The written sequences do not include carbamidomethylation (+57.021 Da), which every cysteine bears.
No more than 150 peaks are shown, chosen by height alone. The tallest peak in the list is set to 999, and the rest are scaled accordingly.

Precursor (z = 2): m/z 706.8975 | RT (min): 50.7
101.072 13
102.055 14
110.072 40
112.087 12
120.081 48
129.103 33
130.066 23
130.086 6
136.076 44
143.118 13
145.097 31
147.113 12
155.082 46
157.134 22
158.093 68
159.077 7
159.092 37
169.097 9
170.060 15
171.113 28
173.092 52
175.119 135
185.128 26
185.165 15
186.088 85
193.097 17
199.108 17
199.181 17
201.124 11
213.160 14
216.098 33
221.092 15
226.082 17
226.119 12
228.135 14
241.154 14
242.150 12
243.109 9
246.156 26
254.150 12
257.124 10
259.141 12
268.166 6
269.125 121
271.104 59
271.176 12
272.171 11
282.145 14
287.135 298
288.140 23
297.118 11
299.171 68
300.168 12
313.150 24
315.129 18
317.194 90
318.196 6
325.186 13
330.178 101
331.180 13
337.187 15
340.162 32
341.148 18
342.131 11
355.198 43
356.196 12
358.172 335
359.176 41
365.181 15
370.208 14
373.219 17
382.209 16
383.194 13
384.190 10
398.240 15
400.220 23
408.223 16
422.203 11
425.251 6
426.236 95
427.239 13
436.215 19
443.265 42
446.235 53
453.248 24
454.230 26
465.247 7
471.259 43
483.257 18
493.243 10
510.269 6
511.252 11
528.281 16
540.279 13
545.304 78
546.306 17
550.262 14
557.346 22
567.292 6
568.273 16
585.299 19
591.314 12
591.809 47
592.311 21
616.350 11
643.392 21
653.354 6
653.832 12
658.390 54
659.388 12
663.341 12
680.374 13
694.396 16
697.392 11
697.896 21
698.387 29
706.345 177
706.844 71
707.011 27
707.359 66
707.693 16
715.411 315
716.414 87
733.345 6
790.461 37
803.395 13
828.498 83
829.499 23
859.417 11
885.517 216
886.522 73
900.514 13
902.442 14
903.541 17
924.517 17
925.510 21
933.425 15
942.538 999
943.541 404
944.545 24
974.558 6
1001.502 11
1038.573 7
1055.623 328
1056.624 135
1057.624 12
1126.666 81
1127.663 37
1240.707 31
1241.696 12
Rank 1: ATNALGGLGLVEAAR
Est. probability: 99%
Modifications: none
Formula: C60H105N19O20
Mass error: +1.5 ppm
Bonds covered: 13 of 14
Protein match: Adrenodoxin reductase (FRAAL2849, Q0RLW0)
Location: 102-116
Precursor neutral mass: 1411.780 Da
Order not shown by the fragments: A1-T2
Peaks accounted for:
102.055: imm(E)
112.087: imm(R-NH3)
143.118: int LG-CO
145.097: a2
155.082: b2-H2O
157.134: int AL-CO
158.093: y1-NH3
171.113: int LG
173.092: b2
175.119: y1
185.128: int AL
185.165: int LV-CO
186.088: int NA
213.160: int LV
216.098: int TN
228.135: int LGG
242.150: int ALG
246.156: y2
259.141: a3
269.125: b3-H2O
287.135: b3
288.140: b3 iso1
299.171: int NAL
300.168: y3-NH3
317.194: y3
318.196: y3 iso1
330.178: a4
331.180: a4 iso1
340.162: b4-H2O
341.148: b4-NH3
356.196: int NALG
358.172: b4
359.176: b4 iso1
400.220: int TNAL
443.265: y9^2
446.235: y4
453.248: b5-H2O
454.230: b5-NH3
471.259: b5
510.269: b6-H2O
511.252: b6-NH3
528.281: b6
545.304: y5
546.306: y5 iso1
567.292: b7-H2O
568.273: b7-NH3
585.299: b7
658.390: y6
659.388: y6 iso1
680.374: b8-H2O
697.896: parent-H2O^2
698.387: b8
715.411: y7
716.414: y7 iso1
828.498: y8
829.499: y8 iso1
885.517: y9
886.522: y9 iso1
925.510: y10-NH3
942.538: y10
943.541: y10 iso1
944.545: y10 iso2
1055.623: y11
1056.624: y11 iso1
1057.624: y11 iso2
1126.666: y12
1127.663: y12 iso1
1240.707: y13
Likely also present: KMTAALANSGTTAIFINQLR/3 at m/z 707.72, with b6 616.350, y5 643.392, y6 790.461, y7 903.541

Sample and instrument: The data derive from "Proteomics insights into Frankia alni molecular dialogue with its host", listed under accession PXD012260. Species: Frankia alni ACN14a. Recorded for this sample: strain: ACN14a. Protein digestion was performed with trypsin. Instrument of acquisition: Q Exactive.